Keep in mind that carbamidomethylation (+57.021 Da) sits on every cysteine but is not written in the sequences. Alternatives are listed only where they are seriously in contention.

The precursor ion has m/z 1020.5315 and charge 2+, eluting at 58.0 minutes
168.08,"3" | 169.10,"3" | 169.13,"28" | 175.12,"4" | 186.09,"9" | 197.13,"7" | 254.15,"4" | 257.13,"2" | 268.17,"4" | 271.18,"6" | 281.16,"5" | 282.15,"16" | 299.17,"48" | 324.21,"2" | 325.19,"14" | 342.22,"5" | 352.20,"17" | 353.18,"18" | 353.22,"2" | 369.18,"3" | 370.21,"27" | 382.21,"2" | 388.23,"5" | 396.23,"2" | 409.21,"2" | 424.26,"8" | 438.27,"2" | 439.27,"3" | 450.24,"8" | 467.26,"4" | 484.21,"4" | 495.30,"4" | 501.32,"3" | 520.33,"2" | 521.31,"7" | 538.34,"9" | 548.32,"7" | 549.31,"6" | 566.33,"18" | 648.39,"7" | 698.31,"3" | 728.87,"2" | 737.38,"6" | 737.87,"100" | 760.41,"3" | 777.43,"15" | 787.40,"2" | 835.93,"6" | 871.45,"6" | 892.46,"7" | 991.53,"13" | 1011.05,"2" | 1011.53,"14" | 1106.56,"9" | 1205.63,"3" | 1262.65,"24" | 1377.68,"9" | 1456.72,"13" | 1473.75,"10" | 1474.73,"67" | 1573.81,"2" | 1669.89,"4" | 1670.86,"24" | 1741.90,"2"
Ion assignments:
175.12 → y1
388.23 → y3
501.32 → y4
648.39 → y5
777.43 → y6
892.46 → y7
991.53 → y8
1106.56 → y9
1205.63 → y10
1262.65 → y11
1377.68 → y12
1474.73 → y13
737.87 → y13^2
1573.81 → y14
787.40 → y14^2
1670.86 → y15
835.93 → y15^2
1741.90 → y16
871.45 → y16^2
186.09 → b2
299.17 → b3
370.21 → b4
566.33 → b6
1456.72 → y13-H2O
728.87 → y13-H2O^2
168.08 → b2-H2O
281.16 → b3-H2O
282.15 → b3-NH3
352.20 → b4-H2O
353.18 → b4-NH3
450.24 → b5-NH3
548.32 → b6-H2O
549.31 → b6-NH3
760.41 → b8-H2O
271.18 → a3
342.22 → a4
538.34 → a6
1011.53 → precursor-H2O^2
169.10 → internal-AP
169.13 → internal-PV-CO
197.13 → internal-PV
268.17 → internal-APV
369.18 → internal-VPN(deam)G
409.21 → internal-PVPN(deam)
484.21 → internal-PN(deam)GVD
Suggested sequence: QGLAPVPN(deam)GVDVDEFINVR (near certain)
Elemental formula: C90H142N24O30 | Precursor error: +7.9 ppm | Share of listed intensity explained: 88% | Residues the ladder does not order: Q1-G2, N17-V18

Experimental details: Sample origin: Homo sapiens. The protease here was trypsin. Method used for fragmentation: HCD.